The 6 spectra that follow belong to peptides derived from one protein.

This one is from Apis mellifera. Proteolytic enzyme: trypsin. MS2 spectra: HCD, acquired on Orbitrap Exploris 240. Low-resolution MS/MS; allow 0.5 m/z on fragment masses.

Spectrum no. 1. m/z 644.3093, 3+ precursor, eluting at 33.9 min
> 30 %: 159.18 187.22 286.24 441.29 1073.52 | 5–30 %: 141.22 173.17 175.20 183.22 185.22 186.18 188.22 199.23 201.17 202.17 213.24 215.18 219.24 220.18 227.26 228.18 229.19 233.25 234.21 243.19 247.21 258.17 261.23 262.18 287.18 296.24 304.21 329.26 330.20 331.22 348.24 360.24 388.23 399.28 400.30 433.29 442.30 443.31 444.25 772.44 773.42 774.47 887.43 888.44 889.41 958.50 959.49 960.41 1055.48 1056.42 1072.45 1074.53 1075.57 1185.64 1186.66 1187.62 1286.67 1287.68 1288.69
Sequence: GEVLFVTINADESDHER, probability 0.99
Matched peaks: 159.18 a2, 175.20 y1, 187.22 b2, 258.17 a3, 286.24 b3, 304.21 y2, 399.28 b4, 441.29 y3, 772.44 y6, 887.43 y7, 958.50 y8, 1055.48 y9-NH3, 1072.45 y9, 1185.64 y10, 1286.67 y11

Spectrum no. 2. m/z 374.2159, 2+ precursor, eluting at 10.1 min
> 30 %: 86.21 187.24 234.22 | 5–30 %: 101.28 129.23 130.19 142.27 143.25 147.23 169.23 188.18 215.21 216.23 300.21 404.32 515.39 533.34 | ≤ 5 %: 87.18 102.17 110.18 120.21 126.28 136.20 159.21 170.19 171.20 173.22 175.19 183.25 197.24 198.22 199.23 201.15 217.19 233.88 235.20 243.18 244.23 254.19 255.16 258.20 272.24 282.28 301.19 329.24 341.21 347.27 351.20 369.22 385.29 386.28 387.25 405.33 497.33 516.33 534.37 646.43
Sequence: TLEGLSK, probability 0.99
Matched peaks: 86.21 Imm-L/I, 129.23 y1-H2O, 147.23 y1, 187.24 a2, 215.21 b2, 216.23 y2-H2O, 234.22 y2, 347.27 y3, 404.32 y4, 405.33 y4 isotope, 515.39 y5-H2O, 533.34 y5, 534.37 y5 isotope, 646.43 y6

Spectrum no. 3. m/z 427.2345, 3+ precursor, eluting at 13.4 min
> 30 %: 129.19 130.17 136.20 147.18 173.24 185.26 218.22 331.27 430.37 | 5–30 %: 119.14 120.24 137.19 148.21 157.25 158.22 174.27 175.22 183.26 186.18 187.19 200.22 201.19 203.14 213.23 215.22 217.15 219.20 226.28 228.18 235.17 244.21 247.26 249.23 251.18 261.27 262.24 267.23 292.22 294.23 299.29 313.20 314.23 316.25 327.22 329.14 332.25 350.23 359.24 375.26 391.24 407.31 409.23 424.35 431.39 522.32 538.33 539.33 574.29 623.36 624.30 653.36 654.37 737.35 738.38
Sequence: YKDSENLVIAK, probability 0.99
Matched peaks: 129.19 y1-H2O, 136.20 Imm-Y, 147.18 y1, 200.22 y2-H2O, 218.22 y2, 292.22 b2, 314.23 y3-NH3, 331.27 y3, 407.31 b3, 430.37 y4, 431.39 y4 isotope, 623.36 b5, 737.35 b6, 738.38 b6 isotope

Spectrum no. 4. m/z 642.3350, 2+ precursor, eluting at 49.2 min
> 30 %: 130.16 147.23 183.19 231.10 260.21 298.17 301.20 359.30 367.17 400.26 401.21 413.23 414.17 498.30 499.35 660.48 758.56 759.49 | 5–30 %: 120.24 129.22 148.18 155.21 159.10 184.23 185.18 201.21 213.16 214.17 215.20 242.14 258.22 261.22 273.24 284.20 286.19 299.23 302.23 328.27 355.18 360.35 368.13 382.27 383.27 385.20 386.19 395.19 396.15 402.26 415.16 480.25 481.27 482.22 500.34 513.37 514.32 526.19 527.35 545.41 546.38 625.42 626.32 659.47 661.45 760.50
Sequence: (pyro)-QADDIVNWVIK, probability 0.99
Matched peaks: 129.22 y1-H2O, 147.23 y1, 155.21 a2, 159.10 Imm-W, 183.19 b2, 260.21 y2, 298.17 b3, 359.30 y3, 385.20 a4, 395.19 b4-H2O, 413.23 b4, 545.41 y4, 625.42 b6, 659.47 y5, 758.56 y6

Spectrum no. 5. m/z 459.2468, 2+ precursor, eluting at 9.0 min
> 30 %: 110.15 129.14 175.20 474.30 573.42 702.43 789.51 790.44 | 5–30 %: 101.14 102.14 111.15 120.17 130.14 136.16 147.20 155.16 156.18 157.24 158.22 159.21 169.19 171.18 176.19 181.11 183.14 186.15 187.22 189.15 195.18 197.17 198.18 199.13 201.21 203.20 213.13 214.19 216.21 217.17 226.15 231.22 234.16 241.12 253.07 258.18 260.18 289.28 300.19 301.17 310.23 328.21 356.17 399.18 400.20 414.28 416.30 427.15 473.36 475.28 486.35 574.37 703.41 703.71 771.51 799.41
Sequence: KSEVPAMR, probability 0.99
Matched peaks: 101.14 a1, 157.24 y1-H2O, 175.20 y1, 199.13 b2-NH3, 216.21 b2, 289.28 y2-NH3, 328.21 b3-NH3, 416.30 a4, 474.30 y4, 475.28 y4 isotope, 573.42 y5, 574.37 y5 isotope, 702.43 y6, 703.41 y6 isotope, 771.51 y7-H2O, 789.51 y7, 790.44 y7 isotope

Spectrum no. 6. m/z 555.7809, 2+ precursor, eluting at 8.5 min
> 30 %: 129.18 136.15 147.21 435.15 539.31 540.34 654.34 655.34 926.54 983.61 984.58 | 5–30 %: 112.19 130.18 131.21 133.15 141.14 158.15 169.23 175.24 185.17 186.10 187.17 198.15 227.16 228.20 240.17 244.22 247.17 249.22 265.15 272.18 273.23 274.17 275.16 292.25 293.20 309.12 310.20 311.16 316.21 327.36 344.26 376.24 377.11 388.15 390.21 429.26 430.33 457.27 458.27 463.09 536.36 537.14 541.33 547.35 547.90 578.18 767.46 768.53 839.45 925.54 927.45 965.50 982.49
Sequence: KGSAIDYSGGR, probability 0.99
Matched peaks: 136.15 Imm-Y, 158.15 a2 or y1-NH3, 169.23 b2-NH3, 175.24 y1, 186.10 b2, 272.18 y3-NH3, 273.23 b3, 316.21 a4, 344.26 b4, 376.24 y4, 457.27 b5, 539.31 y5, 654.34 y6, 767.46 y7, 925.54 y9, 965.50 y10-NH3, 982.49 y10

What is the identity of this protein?
Protein disulfide-isomerase (LOC551435, A0A7M7SQD3).

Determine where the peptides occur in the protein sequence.
KGSAIDYSGGR (108-118), QADDIVNWVIK (119-129), GEVLFVTINADESDHER (282-298), KSEVPAMR (307-314), YKDSENLVIAK (412-422), TLEGLSK (459-465).

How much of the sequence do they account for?
That is 65 of 495 residues, so 13%.